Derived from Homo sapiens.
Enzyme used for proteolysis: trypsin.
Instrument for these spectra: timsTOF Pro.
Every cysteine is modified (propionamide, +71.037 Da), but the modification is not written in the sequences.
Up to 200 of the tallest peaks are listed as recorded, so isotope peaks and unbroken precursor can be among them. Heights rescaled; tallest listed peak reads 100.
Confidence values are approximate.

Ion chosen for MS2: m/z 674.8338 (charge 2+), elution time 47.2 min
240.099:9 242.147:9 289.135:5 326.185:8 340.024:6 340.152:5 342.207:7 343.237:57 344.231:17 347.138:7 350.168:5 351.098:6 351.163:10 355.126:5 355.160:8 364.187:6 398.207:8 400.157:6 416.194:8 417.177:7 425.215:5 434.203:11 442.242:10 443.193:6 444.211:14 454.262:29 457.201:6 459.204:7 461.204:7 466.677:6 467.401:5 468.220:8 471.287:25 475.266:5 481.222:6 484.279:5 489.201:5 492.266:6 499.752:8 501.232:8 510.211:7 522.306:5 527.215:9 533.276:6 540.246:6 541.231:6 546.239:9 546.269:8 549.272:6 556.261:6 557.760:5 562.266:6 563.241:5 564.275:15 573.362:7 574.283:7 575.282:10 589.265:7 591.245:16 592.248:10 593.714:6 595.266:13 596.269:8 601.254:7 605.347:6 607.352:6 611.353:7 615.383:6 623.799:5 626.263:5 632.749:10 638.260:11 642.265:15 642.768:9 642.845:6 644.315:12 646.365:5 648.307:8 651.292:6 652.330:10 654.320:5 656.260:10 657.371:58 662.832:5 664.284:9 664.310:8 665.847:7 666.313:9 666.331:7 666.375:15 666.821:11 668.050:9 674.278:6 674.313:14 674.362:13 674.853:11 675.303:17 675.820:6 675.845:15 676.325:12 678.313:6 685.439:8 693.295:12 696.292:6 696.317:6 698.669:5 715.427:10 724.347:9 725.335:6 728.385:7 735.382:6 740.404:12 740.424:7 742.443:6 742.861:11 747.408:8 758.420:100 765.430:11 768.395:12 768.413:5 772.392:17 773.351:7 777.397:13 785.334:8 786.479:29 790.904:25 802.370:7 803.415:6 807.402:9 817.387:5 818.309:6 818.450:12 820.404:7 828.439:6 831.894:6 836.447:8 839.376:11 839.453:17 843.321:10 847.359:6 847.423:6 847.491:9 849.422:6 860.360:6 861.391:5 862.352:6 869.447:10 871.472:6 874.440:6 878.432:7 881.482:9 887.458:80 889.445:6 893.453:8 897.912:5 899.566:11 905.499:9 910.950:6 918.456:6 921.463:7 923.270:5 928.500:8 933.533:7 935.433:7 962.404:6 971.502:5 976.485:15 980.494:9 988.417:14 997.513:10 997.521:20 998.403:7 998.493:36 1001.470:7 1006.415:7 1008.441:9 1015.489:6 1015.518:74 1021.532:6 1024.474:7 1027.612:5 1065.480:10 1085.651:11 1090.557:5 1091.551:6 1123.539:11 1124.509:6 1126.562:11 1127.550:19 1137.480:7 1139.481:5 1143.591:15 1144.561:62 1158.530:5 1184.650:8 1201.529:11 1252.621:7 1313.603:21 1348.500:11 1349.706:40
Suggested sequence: GFEQETWQPVK
Probability correct: 99%
Alternatives: none found
Modifications: none; Molecular formula: C62H89N15O19; Share of listed intensity explained: 32%; Bond coverage: 7 of 10; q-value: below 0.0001; Source protein: Calcium-dependent secretion activator 2 (CADPS2, Q86UW7); Taxon: Homo sapiens
Ions assigned:
| m/z | ion |
|---|---|
| 758.420 | y6 |
| 887.458 | y7 |
| 1015.518 | y8 |
| 1144.561 | y9 |
| 657.371 | y5 |
| 343.237 | y3 |
| 998.493 | y8-17 |
| 454.262 | y4-17 |
| 471.287 | y4 |
| 1127.550 | y9-17 |
| 591.245 | b5 |
| 564.275 | y9-17(2+) |
| 988.417 | b8-18 |
| 740.404 | y6-18 |
| 666.821 | precursor-17(2+) M+1 |
| 1126.562 | y9-18 |
| 869.447 | y7-18 |
| 592.248 | b5 M+1 |
| 997.513 | y8-18 |
| 666.313 | precursor-17(2+) |
| 416.194 | int(TWQ) |
| 499.752 | y8-17(2+) |
| 417.177 | int(ETW) |
| 1006.415 | b8 |
| 860.360 | b7-18 |
| 563.241 | a5 |